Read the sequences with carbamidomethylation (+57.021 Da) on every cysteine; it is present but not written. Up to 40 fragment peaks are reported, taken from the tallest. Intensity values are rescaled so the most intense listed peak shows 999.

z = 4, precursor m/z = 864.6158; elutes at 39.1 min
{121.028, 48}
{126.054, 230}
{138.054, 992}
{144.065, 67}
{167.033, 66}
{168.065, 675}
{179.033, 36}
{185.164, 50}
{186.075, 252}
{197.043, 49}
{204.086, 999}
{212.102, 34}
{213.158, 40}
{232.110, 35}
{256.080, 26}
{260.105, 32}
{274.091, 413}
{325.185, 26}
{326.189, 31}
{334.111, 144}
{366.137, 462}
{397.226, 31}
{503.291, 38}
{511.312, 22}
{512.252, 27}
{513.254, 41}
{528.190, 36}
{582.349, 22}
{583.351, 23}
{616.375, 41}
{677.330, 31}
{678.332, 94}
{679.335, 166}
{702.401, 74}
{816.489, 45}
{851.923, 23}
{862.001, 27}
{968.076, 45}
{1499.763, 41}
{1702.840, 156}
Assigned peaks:
503.291: y4
616.375: y5
816.489: y7
260.105: b2
232.110: a2
138.054: HexNAc fragment
144.065: HexNAc fragment
168.065: HexNAc-2H2O
186.075: HexNAc-H2O
204.086: HexNAc
274.091: NeuAc-H2O
366.137: HexHexNAc
528.190: Hex2HexNAc
851.923: Y1^2+
1499.763: Y0
1702.840: Y1
Candidate: CVYNFSILTVQR carrying about 1955 Da of N-glycan of unsettled composition, taking the precursor as the M+1 isotope peak, probability 0.90

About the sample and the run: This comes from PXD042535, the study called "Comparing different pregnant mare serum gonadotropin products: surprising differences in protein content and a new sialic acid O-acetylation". organism=Equus caballus. The sample: material: pregnant mare serum gonadotropin product; product: company A. Proteins were digested with trypsin. Spectrometer: Q Exactive.